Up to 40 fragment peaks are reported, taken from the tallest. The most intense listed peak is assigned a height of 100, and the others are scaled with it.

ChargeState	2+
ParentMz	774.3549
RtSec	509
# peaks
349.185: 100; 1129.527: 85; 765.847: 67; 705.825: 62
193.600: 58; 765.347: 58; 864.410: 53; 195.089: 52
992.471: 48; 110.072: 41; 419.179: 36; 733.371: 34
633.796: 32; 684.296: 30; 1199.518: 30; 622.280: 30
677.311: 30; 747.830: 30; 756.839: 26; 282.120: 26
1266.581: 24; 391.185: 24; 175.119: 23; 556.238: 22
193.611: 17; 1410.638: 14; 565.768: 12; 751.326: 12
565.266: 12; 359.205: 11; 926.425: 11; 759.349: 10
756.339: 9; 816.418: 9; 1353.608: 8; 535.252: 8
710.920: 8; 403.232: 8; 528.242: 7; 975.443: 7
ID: HGSHHQLQ[Deamidated]SADSSR
Match confidence: very high
Chemical formula: C61H94N24O24
Calculated mass: 1546.6873 Da
Species: Homo sapiens
Observed mass: 1546.695 Da
Stretches of unproven order: A10-D11
Peak assignments: H immonium 110.072 | y1 175.119 | b2 195.089 | b3 282.120 | y3 349.185 | a4 391.185 | b4 419.179 | a5 528.242 | y5 535.252 | b5 556.238 | y10^2 565.266 | y10^2 isotope 565.768 | y6 622.280 | y11^2 633.796 | y12^2 677.311 | b6 684.296 | y13^2 705.825 | y7 751.326 | parent-18^2 765.347 | parent-17^2 765.847 | y8 864.410 | b8 926.425 | y9-17 975.443 | y9 992.471 | y10 1129.527 | b11 1199.518 | y11 1266.581 | y12 1353.608 | y13 1410.638

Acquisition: The biological source of the sample is Homo sapiens. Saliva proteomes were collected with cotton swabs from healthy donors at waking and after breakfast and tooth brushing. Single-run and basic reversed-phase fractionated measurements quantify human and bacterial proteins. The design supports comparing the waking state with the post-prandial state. Sample conditions: material: saliva; clinical group: healthy. Peptides were generated by digestion with trypsin. The spectra were recorded with HCD fragmentation.